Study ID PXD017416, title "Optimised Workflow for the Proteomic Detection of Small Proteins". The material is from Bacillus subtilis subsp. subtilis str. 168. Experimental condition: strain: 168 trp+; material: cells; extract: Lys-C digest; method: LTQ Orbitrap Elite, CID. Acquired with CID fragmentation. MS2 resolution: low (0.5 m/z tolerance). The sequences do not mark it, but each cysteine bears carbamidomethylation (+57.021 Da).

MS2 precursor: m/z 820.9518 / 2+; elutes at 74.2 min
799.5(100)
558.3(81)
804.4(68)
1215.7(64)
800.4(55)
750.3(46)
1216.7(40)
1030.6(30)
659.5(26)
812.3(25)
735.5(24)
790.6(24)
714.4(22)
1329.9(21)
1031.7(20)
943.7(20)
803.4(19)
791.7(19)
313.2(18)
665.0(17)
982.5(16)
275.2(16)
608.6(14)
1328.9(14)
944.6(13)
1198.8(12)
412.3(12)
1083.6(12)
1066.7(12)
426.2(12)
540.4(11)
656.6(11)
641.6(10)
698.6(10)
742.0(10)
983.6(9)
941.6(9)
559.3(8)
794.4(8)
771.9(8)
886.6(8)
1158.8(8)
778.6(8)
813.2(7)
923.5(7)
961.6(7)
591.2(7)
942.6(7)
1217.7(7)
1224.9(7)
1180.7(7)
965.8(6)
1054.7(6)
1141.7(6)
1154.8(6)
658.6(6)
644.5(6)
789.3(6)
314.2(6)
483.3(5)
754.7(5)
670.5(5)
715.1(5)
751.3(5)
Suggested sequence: (carb)-VAVIGQSGNLTPADKK, probability 85%
Modified residues: carbamylation on the N-terminus
Monoisotopic mass: 1639.8893 Da
Bond coverage: 12 of 15
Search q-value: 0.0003
Organism: Bacillus subtilis
Order taken from the database: N9-L10, A13-D14
Peak identities: 558.3: y5, 1215.7: y12, 750.3: y15(2+), 1216.7: y12+i, 1030.6: y10, 659.5: y6, 812.3: p-18(2+), 714.4: y14(2+), 1031.7: y10+i, 943.7: y9, 313.2: b3, 665.0: y13(2+), 982.5: b10, 275.2: y2, 608.6: y12(2+), 1328.9: y13, 944.6: y9+i, 1083.6: b11, 1066.7: b11-17, 426.2: b4, 540.4: y5-18, 698.6: b7, 983.6: b10+i, 559.3: y5+i, 886.6: y8, 1158.8: y11, 1180.7: b12, 1141.7: y11-17, 483.3: b5, 670.5: a7